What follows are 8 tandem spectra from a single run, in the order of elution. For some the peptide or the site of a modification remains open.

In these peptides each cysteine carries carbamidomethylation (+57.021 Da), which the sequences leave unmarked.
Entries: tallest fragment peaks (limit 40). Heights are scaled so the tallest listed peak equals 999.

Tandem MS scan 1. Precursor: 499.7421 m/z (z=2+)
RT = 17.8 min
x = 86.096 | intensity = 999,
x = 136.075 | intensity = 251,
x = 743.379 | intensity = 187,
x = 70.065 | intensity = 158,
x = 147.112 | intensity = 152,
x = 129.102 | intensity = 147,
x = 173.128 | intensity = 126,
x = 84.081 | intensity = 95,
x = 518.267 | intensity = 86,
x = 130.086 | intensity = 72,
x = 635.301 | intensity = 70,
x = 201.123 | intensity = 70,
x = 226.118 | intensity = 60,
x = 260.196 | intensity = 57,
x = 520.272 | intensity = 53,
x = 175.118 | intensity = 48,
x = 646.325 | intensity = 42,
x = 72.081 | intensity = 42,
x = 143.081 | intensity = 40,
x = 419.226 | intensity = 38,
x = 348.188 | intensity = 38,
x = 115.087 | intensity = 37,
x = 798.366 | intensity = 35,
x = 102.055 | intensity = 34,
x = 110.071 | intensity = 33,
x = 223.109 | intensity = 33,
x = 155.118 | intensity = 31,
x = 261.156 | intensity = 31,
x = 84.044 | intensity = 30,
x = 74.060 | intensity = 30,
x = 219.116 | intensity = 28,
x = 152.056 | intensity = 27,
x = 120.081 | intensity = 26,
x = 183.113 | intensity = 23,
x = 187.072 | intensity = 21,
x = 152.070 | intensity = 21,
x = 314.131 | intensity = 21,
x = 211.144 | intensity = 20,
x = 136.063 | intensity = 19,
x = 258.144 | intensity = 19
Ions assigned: 86.096 -> L/I immonium; 136.075 -> Y immonium; 147.112 -> y(1)+; 129.102 -> y(1)-H2O+; 173.128 -> a(2)+; 84.081 -> K-NH3 immonium; 130.086 -> y(1)-NH3+; 635.301 -> y(6)+; 201.123 -> b(2)+; 520.272 -> y(5)+; 419.226 -> y(4)+; 348.188 -> y(3)+; 798.366 -> y(7)+; 261.156 -> y(2)+; 74.060 -> T immonium; 183.113 -> b(2)-H2O+
Peptide: LSYN(deam)TASNK (near certain, 99%)
Precursor mass error: -2.0 ppm
Bond coverage: 7 of 8
Order not shown by the fragments: L1-S2

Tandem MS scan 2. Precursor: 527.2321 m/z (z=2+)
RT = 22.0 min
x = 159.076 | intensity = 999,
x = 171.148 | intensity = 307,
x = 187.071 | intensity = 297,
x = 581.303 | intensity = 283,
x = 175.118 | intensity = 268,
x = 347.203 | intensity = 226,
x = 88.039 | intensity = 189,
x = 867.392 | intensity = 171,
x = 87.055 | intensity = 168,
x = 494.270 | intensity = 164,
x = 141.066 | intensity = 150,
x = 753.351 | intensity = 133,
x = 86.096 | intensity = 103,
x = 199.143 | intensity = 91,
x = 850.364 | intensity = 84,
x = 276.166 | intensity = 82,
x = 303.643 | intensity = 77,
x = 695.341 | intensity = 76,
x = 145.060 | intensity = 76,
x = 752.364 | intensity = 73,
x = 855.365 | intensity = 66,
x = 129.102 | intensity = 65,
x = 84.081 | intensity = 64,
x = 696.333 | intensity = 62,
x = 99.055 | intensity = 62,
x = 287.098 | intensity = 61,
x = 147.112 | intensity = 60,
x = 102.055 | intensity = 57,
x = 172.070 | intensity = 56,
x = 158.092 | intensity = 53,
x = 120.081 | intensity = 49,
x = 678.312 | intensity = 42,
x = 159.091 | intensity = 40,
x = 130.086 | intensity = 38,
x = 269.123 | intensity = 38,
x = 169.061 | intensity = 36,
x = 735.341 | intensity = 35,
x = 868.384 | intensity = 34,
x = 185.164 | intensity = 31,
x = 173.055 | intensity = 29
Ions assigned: 159.076 -> a(2)+; 187.071 -> b(2)+; 581.303 -> y(5)+; 175.118 -> y(1)+; 347.203 -> y(3)+; 88.039 -> a(1)+; 867.392 -> y(8)+; 87.055 -> N immonium; 494.270 -> y(4)+; 850.364 -> y(8)-NH3+; 276.166 -> y(2)+; 695.341 -> y(6)+; 145.060 -> int(N(deam)G-CO); 752.364 -> y(7)+; 287.098 -> int(N(deam)GN); 172.070 -> int(GN); 158.092 -> y(1)-NH3+; 120.081 -> F immonium; 678.312 -> y(6)-NH3+; 169.061 -> b(2)-H2O+; 735.341 -> y(7)-NH3+; 173.055 -> int(N(deam)G)
Peptide: DAN(deam)GNSFATR (likely, 65%); alternatively DANGN(deam)SFATR (long shot, 35%)
Positional isomers that this scan does not fully resolve.

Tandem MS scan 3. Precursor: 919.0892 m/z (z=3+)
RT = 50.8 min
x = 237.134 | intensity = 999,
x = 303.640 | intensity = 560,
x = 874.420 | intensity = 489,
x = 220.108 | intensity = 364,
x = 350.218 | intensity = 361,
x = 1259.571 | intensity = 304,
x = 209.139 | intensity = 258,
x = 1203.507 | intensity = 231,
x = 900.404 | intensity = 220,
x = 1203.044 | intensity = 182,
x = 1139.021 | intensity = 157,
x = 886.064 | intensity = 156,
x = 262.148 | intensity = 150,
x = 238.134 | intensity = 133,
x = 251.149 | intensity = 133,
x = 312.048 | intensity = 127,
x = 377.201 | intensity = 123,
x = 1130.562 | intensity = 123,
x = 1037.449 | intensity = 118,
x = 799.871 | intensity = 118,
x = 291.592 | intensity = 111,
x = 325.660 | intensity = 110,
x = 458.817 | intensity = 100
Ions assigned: 237.134 -> b(2)+; 350.218 -> b(3)+; 1259.571 -> y(21)++; 209.139 -> a(2)+; 900.404 -> y(7)+; 251.149 -> int(HL); 377.201 -> y(3)+
Peptide: VHLEGFNDEDVISRQDHEQETEK with an M+1 precursor (toss-up, 60%)

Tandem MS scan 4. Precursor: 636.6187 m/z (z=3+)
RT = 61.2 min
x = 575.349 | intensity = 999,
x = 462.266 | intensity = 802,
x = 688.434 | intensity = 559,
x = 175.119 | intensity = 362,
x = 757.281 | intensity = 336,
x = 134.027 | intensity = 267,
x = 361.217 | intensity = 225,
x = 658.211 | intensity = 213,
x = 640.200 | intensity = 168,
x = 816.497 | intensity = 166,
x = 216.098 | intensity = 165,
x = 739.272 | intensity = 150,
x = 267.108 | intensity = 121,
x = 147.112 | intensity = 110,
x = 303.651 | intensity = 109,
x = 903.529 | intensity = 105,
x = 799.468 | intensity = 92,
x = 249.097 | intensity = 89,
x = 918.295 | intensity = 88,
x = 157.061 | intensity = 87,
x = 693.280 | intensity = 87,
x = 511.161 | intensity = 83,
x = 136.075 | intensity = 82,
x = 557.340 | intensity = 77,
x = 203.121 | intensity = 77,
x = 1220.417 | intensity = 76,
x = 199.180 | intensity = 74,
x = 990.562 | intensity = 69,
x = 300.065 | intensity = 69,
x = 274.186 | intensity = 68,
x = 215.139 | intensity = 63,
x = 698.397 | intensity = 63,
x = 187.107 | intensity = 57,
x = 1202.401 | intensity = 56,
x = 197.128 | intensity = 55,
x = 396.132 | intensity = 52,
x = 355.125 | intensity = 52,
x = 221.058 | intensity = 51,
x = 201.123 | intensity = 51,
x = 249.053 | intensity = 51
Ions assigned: 575.349 -> y(5)+; 462.266 -> y(4)+; 688.434 -> y(6)+; 175.119 -> y(1)+; 757.281 -> b(6)+; 361.217 -> y(3)+; 658.211 -> b(5)+; 640.200 -> b(5)-H2O+; 816.497 -> y(7)+; 216.098 -> int(SQ); 739.272 -> b(6)-H2O+; 267.108 -> b(2)+; 903.529 -> y(8)+; 799.468 -> y(7)-NH3+; 249.097 -> b(2)-H2O+; 693.280 -> b(6)-CH4SO+; 511.161 -> b(4)-H2O+; 557.340 -> y(5)-H2O+; 990.562 -> y(9)+; 274.186 -> y(2)+; 215.139 -> int(LT); 187.107 -> int(SV); 1202.401 -> b(10)-NH3+; 197.128 -> int(LT-H2O); 396.132 -> b(3)-H2O+
Peptide: EHM(ox)DEVCSSQLLTSVR with an M+1 precursor (toss-up, 60%); alternatively EHM(ox)DEVCSSQ(deam)LLTSVR (long shot, 5%)
Either deamidation, or the instrument picked a heavier isotope.

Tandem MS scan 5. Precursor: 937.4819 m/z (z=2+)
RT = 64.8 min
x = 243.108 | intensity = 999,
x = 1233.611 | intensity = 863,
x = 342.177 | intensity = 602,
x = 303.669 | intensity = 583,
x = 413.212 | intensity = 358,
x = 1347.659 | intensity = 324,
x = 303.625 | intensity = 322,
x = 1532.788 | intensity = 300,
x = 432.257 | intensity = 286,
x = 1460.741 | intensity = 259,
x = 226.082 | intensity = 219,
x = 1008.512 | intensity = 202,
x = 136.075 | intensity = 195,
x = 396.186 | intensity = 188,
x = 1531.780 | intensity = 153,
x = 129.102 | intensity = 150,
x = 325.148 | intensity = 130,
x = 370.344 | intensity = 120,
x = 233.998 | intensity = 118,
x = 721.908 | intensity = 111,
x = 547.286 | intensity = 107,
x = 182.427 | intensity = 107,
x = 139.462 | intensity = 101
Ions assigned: 243.108 -> b(3)+; 1233.611 -> y(10)+; 1347.659 -> y(11)+; 226.082 -> b(3)-NH3+
Peptide: NGALLGNHVNHVNSDRR with an M+1 precursor (toss-up, 60%)

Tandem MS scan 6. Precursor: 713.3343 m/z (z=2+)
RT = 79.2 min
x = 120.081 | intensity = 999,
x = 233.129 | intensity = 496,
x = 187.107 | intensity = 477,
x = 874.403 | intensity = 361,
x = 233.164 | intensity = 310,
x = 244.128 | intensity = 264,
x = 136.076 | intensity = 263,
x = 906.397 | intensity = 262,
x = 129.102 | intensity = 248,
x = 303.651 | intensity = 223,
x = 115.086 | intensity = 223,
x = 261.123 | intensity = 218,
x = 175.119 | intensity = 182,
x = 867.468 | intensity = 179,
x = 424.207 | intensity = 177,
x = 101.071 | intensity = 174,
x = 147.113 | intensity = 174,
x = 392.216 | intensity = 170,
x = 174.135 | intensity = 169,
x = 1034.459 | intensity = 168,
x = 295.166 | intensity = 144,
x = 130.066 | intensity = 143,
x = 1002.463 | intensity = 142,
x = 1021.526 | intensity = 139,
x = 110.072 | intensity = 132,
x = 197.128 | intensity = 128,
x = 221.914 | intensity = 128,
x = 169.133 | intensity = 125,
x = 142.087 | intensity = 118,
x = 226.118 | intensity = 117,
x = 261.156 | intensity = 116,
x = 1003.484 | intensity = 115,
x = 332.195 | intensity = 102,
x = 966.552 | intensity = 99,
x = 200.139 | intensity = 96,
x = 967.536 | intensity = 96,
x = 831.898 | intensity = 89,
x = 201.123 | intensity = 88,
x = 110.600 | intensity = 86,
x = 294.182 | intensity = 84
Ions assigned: 136.076 -> Y immonium; 906.397 -> b(7)+; 101.071 -> Q immonium; 392.216 -> y(3)+; 1034.459 -> b(8)+; 295.166 -> y(2)+
Peptide: RW(diox)ELSSDQPYL (long shot, 30%)

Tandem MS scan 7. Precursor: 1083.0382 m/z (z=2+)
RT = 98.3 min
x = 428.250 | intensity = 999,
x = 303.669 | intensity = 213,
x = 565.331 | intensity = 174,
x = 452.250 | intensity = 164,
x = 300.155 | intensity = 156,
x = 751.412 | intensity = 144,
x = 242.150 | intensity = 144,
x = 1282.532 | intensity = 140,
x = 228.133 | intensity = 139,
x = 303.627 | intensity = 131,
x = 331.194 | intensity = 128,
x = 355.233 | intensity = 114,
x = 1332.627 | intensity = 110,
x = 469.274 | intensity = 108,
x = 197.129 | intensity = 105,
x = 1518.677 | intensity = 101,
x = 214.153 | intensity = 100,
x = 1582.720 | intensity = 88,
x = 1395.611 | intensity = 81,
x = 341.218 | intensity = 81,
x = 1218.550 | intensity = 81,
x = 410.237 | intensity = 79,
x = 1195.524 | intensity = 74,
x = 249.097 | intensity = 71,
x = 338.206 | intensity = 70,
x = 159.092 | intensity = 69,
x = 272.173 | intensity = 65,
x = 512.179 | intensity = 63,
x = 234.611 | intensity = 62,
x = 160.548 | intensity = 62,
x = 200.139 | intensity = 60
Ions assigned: 428.250 -> y(4)+; 565.331 -> b(5)-NH3+; 452.250 -> b(4)-NH3+; 751.412 -> b(6)-NH3+; 242.150 -> b(2)+; 1282.532 -> y(12)+; 228.133 -> int(LN); 331.194 -> y(3)+; 355.233 -> b(3)+; 469.274 -> b(4)+; 214.153 -> a(2)+; 1395.611 -> y(13)+; 341.218 -> int(LLN); 1218.550 -> y(12)-CH4SO+; 410.237 -> y(4)-H2O+; 1195.524 -> y(11)+; 338.206 -> b(3)-NH3+; 159.092 -> W immonium; 200.139 -> int(LN-CO)
Peptide: QLLNLWISDTM(ox)SSTEPPSK with an M+2 precursor (very likely, 90%)
Bond coverage: 8 of 18
Order not shown by the fragments: Q1-L2, L5-W6, D9-E15, P17-K19

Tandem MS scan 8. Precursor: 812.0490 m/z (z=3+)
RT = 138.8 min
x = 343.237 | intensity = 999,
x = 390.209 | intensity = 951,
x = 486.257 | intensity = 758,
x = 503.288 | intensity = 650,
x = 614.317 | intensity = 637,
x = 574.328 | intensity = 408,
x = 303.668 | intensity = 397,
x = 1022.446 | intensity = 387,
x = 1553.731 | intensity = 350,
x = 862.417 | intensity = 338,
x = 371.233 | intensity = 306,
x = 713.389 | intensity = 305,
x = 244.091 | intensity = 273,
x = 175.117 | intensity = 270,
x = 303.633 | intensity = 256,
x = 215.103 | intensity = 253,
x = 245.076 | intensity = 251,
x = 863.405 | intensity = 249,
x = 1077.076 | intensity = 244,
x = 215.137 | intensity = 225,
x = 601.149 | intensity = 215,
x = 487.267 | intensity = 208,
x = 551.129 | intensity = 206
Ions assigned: 343.237 -> a(3)+; 390.209 -> y(3)+; 486.257 -> b(4)+; 503.288 -> y(4)+; 614.317 -> b(5)+; 574.328 -> y(5)+; 1022.446 -> y(8)+; 862.417 -> y(7)+; 371.233 -> b(3)+; 713.389 -> b(6)+; 244.091 -> int(DQ); 175.117 -> y(1)+; 215.103 -> int(DV); 245.076 -> int(ED); 215.137 -> int(TL)
Peptide: (fo)-KTLDQVLEDVDQCCQALSQR (very likely, 85%)
Precursor mass error: -0.5 ppm
Bond coverage: 10 of 19
Order not shown by the fragments: K1-L3, L7-Q12, C14-Q15, S18-Q19

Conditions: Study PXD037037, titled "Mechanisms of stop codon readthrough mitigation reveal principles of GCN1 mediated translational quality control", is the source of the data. The study's record names Caenorhabditis elegans and Homo sapiens. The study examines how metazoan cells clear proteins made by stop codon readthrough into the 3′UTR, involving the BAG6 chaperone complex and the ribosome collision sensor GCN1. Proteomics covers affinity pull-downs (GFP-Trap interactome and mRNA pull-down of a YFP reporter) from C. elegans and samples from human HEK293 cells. Peptides were produced with trypsin as the protease. Acquisition details: instrument Q Exactive HF, fragmentation HCD.